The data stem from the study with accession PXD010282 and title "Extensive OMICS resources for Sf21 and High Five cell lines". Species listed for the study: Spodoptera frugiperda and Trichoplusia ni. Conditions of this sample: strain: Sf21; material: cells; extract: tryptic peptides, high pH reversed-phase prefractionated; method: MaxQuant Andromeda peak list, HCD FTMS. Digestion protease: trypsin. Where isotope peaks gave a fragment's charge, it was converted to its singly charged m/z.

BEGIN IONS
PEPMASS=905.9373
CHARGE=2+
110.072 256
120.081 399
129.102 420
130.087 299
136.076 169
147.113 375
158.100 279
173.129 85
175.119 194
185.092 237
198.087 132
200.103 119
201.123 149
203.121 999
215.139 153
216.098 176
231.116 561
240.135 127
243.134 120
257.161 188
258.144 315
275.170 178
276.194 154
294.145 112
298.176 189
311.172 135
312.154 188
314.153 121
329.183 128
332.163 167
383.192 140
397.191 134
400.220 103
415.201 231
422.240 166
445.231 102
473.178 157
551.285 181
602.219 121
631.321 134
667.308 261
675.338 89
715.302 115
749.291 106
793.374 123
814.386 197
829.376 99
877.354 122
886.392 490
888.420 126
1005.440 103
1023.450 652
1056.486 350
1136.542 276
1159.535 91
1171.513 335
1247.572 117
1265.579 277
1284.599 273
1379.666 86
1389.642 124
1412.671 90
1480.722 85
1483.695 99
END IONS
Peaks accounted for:
m/z 147.11: y1
m/z 275.17: y2
m/z 422.24: y3
m/z 551.29: y4
m/z 829.38: y6
m/z 886.39: y7
m/z 1023.45: y8
m/z 1136.54: y9
m/z 1265.58: y10
m/z 231.12: b2
m/z 332.16: b3
m/z 675.34: b6
m/z 1389.64: b12
m/z 129.10: y1-H2O
m/z 130.09: y1-NH3
m/z 257.16: y2-H2O
m/z 258.14: y2-NH3
m/z 1005.44: y8-H2O
m/z 1247.57: y10-H2O
m/z 314.15: b3-H2O
m/z 415.20: b4-H2O
m/z 203.12: a2
m/z 173.13: internal-VT-CO
m/z 201.12: internal-VT
m/z 215.14: internal-TL
m/z 243.13: internal-LE
m/z 445.23: internal-TTLE
m/z 473.18: internal-HGYD
m/z 110.07: imm H
m/z 120.08: imm F
m/z 136.08: imm Y
Top hit: MVTTLELHGYDEFQK
Match confidence: secure, 99%
Chemical formula: C81H123N19O26S; Share of listed intensity explained: 60%; Cleavages seen: 11 of 14; Residues the ladder does not order: M1-V2, T4-L5, Y10-D11